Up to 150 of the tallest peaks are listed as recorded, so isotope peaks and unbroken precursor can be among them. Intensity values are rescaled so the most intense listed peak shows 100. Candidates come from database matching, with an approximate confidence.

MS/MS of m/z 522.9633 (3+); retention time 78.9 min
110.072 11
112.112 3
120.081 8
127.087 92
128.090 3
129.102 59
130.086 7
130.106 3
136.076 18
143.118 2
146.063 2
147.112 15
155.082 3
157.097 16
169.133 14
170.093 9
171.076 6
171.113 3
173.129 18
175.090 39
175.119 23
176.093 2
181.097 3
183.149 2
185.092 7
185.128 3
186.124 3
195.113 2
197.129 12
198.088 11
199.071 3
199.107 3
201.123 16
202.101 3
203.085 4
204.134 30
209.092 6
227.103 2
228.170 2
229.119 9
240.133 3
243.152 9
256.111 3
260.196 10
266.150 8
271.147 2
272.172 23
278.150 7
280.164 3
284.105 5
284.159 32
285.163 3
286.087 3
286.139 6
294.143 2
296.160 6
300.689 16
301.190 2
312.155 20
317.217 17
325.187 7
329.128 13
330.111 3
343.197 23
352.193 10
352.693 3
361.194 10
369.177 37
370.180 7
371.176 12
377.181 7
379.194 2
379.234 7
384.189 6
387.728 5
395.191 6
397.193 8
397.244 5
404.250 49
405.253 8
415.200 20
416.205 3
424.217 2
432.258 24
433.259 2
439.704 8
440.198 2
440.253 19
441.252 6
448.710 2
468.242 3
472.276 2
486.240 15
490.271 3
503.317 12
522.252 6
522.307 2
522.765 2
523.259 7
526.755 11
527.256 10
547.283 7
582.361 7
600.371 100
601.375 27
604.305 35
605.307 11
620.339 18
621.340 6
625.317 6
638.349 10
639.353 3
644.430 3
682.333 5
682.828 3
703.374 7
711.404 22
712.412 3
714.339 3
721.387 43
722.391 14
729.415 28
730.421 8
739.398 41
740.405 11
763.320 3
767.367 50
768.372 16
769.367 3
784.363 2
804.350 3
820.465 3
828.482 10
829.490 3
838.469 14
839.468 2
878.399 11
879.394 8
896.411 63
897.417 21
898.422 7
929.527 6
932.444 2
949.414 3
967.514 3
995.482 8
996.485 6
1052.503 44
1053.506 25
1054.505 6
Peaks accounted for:
147.112	y1 +K
204.134	y2 +G
317.217	y3 +L
404.250	y4 +S
503.317	y5 +V
600.371	y6 +P
300.689	y6^2+
729.415	y7 +E
828.482	y8 +V
929.527	y9 +T
228.170	b2 +KV
343.197	b3 +D
440.253	b4 +P
638.349	b6 +PT
739.398	b7 +T
838.469	b8 +V
967.514	b9 +E
129.102	y1-H2O
130.086	y1-NH3
186.124	y2-H2O
582.361	y6-H2O
711.404	y7-H2O
325.187	b3-H2O
620.339	b6-H2O
721.387	b7-H2O
361.194	b7-H2O^2+
266.150	int(PVS-H2O)
278.150	int(PPT-H2O)
284.159	int(PVS)
296.160	int(PPT)
312.155	int(VDP)
397.244	int(PVSL)
625.317	int(PPTTVE)
130.106	y1-H2O M+1
285.163	int(PVS) M+1
301.190	y6^2+ M+1
405.253	y4 M+1
441.252	b4 M+1
601.375	y6 M+1
621.340	b6-H2O M+1
639.353	b6 M+1
712.412	y7-H2O M+1
722.391	b7-H2O M+1
730.421	y7 M+1
740.405	b7 M+1
829.490	y8 M+1
839.468	b8 M+1
Leading candidate: KVDPPTTVEPVSLGK, secure
Calculated monoisotopic mass: 1565.8665 Da; Mass error: +1.0 ppm; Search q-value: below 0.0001; Protein: G protein-regulated inducer of neurite outgrowth 1 (Gprin1, Q3UNH4); Position in protein: 601-615; Precursor neutral mass: 1565.868 Da; Residues whose order the peaks leave open: K1-V2, P5-T6

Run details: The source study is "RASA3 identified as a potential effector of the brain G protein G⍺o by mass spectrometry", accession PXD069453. The sample under study is from Mus musculus. Sample conditions: material: whole brain lysate immunoprecipitate; treatment: anti-Gαo IP, GTPγS; dose: 100 µM nucleotide; extract: gel plug in-gel tryptic digest. Cleavage enzyme: trypsin. Spectra were acquired on Q Exactive Plus.